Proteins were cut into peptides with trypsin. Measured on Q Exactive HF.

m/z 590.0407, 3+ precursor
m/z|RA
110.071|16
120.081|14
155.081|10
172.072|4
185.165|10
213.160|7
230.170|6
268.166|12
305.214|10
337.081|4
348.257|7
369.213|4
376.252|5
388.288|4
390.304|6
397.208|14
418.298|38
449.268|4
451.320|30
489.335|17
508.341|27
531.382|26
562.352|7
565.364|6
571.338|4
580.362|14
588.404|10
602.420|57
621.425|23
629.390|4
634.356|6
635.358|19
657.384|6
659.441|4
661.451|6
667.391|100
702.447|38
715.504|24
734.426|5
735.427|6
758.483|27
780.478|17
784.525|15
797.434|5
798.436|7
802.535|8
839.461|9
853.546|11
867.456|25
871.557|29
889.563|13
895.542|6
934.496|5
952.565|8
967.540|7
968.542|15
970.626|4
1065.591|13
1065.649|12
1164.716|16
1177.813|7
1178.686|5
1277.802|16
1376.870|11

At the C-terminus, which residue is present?
Lysine, symbol K.

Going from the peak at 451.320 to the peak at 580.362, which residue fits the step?
The residue mass of glutamate (E) is 129.043, which matches the gap of 129.042.

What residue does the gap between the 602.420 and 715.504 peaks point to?
It works out to 113.084, which fits leucine or isoleucine (L/I) (residue mass 113.084).

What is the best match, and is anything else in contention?
(+304.21)-ALLLSSVLSEK(+304.21)
Assignment confidence: 99%
Also possible: none

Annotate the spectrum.
305.214 -> intact tag, 348.257 -> a1, 376.252 -> b1, 451.320 -> y1, 489.335 -> b2, 562.352 -> y2-H2O, 580.362 -> y2, 602.420 -> b3, 667.391 -> y3, 715.504 -> b4, 780.478 -> y4, 784.525 -> b5-H2O, 802.535 -> b5, 871.557 -> b6-H2O, 889.563 -> b6, 970.626 -> b7-H2O

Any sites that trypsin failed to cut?
Missed cleavages: none.

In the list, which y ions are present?
y1, y2, y3 and y4.

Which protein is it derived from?
Zinc finger E-box binding homeobox 2 (Zeb2, A0A8I6GES1), residues 721 to 731; number of other genes with the same peptide: 1.